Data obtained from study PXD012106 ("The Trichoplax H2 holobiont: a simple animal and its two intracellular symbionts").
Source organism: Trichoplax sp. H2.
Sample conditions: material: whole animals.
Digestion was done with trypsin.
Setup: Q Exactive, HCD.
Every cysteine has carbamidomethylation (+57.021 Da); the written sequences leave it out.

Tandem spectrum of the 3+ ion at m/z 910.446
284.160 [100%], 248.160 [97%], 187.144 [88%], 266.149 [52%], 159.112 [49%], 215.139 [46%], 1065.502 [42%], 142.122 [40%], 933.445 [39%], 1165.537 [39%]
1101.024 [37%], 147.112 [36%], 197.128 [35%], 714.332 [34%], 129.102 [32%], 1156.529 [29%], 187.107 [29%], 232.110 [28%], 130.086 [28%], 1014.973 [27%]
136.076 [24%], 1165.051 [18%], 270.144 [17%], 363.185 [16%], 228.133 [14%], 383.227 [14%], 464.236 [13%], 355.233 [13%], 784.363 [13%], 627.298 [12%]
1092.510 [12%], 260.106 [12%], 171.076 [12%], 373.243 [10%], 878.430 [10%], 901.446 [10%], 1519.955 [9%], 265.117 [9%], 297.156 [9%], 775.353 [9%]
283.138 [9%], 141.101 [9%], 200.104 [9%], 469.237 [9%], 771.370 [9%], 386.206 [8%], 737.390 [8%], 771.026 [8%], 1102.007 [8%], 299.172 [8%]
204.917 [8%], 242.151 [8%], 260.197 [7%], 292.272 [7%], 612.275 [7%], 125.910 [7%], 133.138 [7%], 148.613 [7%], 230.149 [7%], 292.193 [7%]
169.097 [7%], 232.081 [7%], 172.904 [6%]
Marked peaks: y1 (147.11) | y2 (248.16) | y3 (363.19) | y4 (464.24) | y5 (627.30) | y6 (714.33) | y13++ (784.36) | y16++ (933.45) | y17++ (1014.97) | y18++ (1065.50) | y19++ (1101.02) | y20++ (1165.05) | b2 (215.14) | y1-H2O (129.10) | y1-NH3 (130.09) | y2-H2O (230.15) | y13-H2O++ (775.35) | y19-NH3++ (1092.51) | y20-NH3++ (1156.53) | b2-H2O (197.13) | b3-H2O (284.16) | b4-H2O (383.23) | b16-H2O++ (878.43) | a2 (187.14) | internal SV-CO (159.11) | internal SV-H2O (169.10) | internal SV (187.11) | internal QA (200.10) | internal VQ (228.13) | internal QL (242.15) | internal TY (265.12) | internal VQA (299.17) | internal SVQA (386.21) | internal PDRNE (612.28) | imm Y (136.08)
Interpretation: ITSVQATYGQLPDRNEEISYTDTK
Probability: 99%
Elemental formula: C117H185N31O44; Calculated monoisotopic mass: 2728.3192 Da; Explained intensity: 72%; Bond coverage: 13 of 23; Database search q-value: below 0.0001; Measured neutral mass: 2728.316 Da